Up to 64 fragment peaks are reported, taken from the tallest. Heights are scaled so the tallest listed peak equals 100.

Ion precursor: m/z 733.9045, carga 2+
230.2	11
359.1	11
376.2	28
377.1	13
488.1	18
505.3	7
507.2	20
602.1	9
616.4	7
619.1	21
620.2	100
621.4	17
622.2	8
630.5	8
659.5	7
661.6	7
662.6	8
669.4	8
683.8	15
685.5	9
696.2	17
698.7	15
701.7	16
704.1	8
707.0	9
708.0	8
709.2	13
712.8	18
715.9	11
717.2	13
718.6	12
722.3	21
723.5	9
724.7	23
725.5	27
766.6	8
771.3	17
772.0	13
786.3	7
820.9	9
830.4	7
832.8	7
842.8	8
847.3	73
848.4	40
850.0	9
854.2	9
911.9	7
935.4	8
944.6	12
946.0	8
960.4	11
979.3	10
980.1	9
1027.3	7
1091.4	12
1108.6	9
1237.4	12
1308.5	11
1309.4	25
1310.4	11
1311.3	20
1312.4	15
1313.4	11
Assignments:
359.1,b1 or y1-NH3
376.2,y1
488.1,b2
507.2,y2
619.1,b3
620.2,y3
621.4,y3 13C
724.7,p-H2O²⁺
830.4,y5-H2O
847.3,b5
848.4,y5
960.4,b6
979.3,y6
1091.4,b7
1108.6,y7
First choice: [+229.1629]-EEMLDIMK[+229.1629] 0.99
Modifications: a TMT 6/10/11-plex tag on the N-terminus and a TMT 6/10/11-plex tag on K8; Chemical formula: C58[13C]8H113N11[15N]2O19S2; Explained intensity: 42%; Cleavages seen: 6 of 7; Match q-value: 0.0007; Neutral mass: 1465.794 Da; Residues whose order the peaks leave open: L4-D5

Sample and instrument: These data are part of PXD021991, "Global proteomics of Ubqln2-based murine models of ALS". Species in the dataset: Homo sapiens and Mus musculus. The digestion used trypsin. The peptide ions were fragmented by CID. MS2 resolution: low (0.5 m/z tolerance).